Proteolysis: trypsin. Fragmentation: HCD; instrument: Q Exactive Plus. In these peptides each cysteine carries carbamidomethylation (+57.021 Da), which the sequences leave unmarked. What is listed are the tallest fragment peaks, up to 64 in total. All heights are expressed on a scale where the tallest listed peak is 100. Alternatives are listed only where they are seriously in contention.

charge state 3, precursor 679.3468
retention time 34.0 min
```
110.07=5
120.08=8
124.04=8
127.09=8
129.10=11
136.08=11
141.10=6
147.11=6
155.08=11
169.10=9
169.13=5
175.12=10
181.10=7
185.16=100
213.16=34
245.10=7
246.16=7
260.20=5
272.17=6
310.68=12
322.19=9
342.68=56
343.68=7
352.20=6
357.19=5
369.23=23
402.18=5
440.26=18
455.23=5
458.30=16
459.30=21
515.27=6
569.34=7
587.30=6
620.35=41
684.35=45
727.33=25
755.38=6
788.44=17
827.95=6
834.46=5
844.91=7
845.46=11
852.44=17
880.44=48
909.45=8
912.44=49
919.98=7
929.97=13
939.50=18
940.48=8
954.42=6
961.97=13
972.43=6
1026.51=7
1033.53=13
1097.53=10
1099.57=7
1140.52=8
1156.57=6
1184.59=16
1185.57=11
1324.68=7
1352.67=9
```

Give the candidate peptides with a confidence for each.
* IVAERPGTN(deam)STGPAPM(ox)APPR, 0.95

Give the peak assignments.
y1 (175.12), y2 (272.17), y3 (369.23), y4 (440.26), y5 (587.30), y6 (684.35), y6^2 (342.68), y7 (755.38), y8 (852.44), y9 (909.45), y9^2 (455.23), y11 (1097.53), y18^2 (912.44), y19^2 (961.97), b2 (213.16), b5 (569.34), b9 (939.50), b10 (1026.51), b12 (1184.59), b14 (1352.67), y3-NH3 (352.20), y6-CH4SO (620.35), y6-CH4SO^2 (310.68), y8-CH4SO (788.44), y9-CH4SO (845.46), y11-CH4SO (1033.53), y18-CH4SO^2 (880.44), y19-CH4SO^2 (929.97), a2 (185.16), a14 (1324.68), internal PG-CO (127.09), internal PA-CO (141.10), internal PG (155.08), internal PA (169.10), internal PM(ox) (245.10), internal AER (357.19)

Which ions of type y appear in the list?
y1, y2, y3, y4, y5, y6, y7, y8, y9, y11, y18 and y19.

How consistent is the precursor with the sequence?
The m/z calculates to 679.3458, so the error is +1.4 ppm.